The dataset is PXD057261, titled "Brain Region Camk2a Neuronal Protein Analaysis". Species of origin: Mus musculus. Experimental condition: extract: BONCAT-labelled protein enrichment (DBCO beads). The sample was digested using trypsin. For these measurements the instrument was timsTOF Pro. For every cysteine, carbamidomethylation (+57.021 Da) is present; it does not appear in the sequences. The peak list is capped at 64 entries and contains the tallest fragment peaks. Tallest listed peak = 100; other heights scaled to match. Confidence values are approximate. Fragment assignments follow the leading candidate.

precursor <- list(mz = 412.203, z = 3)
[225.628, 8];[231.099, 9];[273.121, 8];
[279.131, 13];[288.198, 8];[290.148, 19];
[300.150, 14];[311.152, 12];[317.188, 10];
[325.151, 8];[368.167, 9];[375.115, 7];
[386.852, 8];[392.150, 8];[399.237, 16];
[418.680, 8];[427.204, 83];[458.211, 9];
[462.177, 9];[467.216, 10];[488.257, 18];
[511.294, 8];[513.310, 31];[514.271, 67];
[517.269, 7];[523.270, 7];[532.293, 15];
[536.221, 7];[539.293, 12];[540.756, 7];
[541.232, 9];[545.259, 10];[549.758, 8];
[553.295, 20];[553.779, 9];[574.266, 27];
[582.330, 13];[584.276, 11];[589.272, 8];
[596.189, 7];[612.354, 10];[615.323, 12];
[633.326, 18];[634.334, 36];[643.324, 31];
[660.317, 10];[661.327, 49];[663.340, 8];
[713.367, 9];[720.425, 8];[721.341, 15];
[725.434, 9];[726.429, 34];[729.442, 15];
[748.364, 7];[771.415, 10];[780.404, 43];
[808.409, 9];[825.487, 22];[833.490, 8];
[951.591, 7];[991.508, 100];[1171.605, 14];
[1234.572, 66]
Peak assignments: 273.121 y2-NH3+, 279.131 y4-NH3++, 290.148 y2+, 399.237 b3+, 418.680 y6++, 427.204 y3+, 514.271 b4+, 574.266 y4+, 643.324 b5-H2O+, 661.327 b5+, 721.341 y5+, 780.404 a6+, 808.409 b6+
Matches:
  ELRDFFHDR (firm)
PTMs: none
Molecular formula: C55H79N17O16
Calculated monoisotopic mass: 1233.5891 Da
Protein's organism: Mus musculus
Neutral mass: 1233.587 Da